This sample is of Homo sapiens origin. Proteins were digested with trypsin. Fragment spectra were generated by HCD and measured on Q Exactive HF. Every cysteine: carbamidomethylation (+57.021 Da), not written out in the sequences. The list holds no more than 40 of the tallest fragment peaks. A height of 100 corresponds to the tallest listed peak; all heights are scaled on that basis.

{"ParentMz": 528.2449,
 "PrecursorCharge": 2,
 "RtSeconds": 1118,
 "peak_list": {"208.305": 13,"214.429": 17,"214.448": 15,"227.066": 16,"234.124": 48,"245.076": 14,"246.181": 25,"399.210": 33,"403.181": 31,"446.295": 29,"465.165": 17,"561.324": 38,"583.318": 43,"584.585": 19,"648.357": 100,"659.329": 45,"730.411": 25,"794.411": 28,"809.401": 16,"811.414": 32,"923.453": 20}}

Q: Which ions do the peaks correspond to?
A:
y5	648.357
y4	561.324
y6	811.414
int. SDK[+72.0211]	403.181
y3	446.295
y2	246.181
b2-H2O	227.066
b2	245.076

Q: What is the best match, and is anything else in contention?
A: EDYSDK[+72.0211]VK
Chance of being right: 90%

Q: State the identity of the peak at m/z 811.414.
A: The ion y6 accounts for m/z 811.414: the last 6 residues (YSDKVK), charge 1+.

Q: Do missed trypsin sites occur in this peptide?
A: The peptide contains none.

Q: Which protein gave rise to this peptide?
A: Cyclin-dependent kinase 11A (CDK11A, Q9UQ88), residues 208 to 215; number of other genes with the same peptide: 1.

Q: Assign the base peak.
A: The peak at m/z 648.357 is y5: the last 5 residues (SDKVK), charge 1+.